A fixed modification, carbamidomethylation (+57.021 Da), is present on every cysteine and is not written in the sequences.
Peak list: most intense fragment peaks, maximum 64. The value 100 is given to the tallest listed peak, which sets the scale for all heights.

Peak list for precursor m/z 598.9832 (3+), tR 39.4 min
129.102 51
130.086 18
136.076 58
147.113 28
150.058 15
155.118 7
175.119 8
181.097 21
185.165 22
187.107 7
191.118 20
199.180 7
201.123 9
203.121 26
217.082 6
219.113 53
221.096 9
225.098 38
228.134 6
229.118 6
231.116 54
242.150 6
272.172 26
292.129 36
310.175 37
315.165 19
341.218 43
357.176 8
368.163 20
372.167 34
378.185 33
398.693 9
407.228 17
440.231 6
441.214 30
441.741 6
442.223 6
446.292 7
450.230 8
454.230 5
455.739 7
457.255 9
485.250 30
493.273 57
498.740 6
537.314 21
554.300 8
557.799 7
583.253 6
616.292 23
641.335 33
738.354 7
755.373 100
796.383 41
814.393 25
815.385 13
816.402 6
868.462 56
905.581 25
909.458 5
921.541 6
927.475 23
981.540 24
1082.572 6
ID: VDKEGSPTLLNSLMYK - confident
Mods: none
Calculated monoisotopic mass: 1793.9233 Da
Mass error: +2.5 ppm
Explained intensity: 50%
Cleavages seen: 10 of 15
Observed mass: 1793.928 Da
Annotation: 755.373 [y(6)], 136.076 [imm. Y], 868.462 [y(7)], 129.102 [y(1)-H2O], 341.218 [LLN internal], 796.383 [b(8)-H2O], 310.175 [y(2)], 641.335 [y(5)], 441.214 [y(3)], 147.113 [y(1)], 814.393 [b(8)], 981.540 [y(8)], 927.475 [b(9)], 616.292 [b(6)], 315.165 [KEG internal], 130.086 [y(1)-NH3], 201.123 [SL internal], 398.693 [b(8)-H2O²⁺], 554.300 [y(4)], 357.176 [b(7)²⁺], 738.354 [y(6)-NH3], 187.107 [a(2)], 228.134 [LN internal], 816.402 [b(15)-NH3²⁺], 454.230 [b(4)-H2O], 909.458 [b(9)-H2O]

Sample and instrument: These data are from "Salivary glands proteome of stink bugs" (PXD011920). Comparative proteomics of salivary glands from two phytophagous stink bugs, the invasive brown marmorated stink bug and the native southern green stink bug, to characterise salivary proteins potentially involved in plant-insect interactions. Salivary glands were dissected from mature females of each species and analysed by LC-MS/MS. Sample details: material: salivary glands (mature females); extract: soluble protein, trypsin digest. Proteins were digested with trypsin. Instrument: Q Exactive Plus.